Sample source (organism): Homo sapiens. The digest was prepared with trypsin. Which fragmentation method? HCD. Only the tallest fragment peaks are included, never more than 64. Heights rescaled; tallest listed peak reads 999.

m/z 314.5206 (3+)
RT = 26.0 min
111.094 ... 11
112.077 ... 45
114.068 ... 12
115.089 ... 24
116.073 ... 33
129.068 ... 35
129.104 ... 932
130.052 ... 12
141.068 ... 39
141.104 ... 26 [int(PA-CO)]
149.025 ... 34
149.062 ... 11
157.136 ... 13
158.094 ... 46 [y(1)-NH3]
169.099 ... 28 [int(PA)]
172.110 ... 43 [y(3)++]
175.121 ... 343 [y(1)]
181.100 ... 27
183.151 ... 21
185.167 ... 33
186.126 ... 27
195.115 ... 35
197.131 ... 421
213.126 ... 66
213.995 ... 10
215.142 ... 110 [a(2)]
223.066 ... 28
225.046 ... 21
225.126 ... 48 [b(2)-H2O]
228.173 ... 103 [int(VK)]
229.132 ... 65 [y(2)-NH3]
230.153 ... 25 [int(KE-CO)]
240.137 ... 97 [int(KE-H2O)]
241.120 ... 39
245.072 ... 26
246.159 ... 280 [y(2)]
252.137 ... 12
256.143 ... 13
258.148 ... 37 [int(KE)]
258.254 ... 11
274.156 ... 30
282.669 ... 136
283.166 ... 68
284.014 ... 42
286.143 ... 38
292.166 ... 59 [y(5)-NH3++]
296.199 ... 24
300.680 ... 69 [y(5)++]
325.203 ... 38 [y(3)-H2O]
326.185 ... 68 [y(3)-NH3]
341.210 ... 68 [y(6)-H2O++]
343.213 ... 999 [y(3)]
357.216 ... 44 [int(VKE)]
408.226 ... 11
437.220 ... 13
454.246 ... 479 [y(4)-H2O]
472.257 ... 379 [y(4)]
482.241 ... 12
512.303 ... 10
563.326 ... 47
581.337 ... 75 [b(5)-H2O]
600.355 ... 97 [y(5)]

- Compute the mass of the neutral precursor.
  940.540 Da, where the mass equals 3 times (m/z − 1.00728).

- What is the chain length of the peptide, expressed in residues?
  8 amino acid residues.

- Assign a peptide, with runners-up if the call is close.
  ELVKEPAR
P(correct): 99%
Other contenders: none

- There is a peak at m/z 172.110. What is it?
  Ion: y(3)++. m/z: 172.110. Corresponds to the last 3 residues (PAR), charge 2+.

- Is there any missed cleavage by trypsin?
  Cleavage was missed after K4, for a total of 1.

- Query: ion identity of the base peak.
  m/z 343.213 is labelled y(3), which refers to the last 3 residues (PAR), charge 1+.

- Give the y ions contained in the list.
  y1, y2, y3, y4 and y5.